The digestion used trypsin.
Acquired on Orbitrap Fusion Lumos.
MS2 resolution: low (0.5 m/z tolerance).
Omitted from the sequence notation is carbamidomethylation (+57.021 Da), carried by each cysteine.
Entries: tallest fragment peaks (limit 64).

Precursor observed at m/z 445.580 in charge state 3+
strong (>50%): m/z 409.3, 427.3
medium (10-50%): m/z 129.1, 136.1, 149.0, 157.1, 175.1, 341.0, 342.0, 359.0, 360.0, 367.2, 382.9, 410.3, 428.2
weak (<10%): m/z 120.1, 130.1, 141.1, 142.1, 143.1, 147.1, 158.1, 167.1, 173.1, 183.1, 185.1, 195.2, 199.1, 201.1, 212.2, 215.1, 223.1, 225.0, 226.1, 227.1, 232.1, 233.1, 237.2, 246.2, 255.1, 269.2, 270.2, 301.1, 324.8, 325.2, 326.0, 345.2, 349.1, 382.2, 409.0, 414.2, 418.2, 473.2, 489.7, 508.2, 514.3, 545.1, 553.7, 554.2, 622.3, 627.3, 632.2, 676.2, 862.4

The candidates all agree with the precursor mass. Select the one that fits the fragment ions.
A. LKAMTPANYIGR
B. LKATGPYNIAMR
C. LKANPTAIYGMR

A, sequence LKAMTPANYIGR. Matched fragment ions of the b and y series: 11 for A, 3 for B and 4 for C.

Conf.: very strong
Assignments: 136.1 is imm(Y); 157.1 is y1-H2O or b3++; 175.1 is y1; 232.1 is y2; 345.2 is y3; 427.3 is b4-NH3; 428.2 is b4-NH3 13C; 508.2 is y4; 622.3 is y5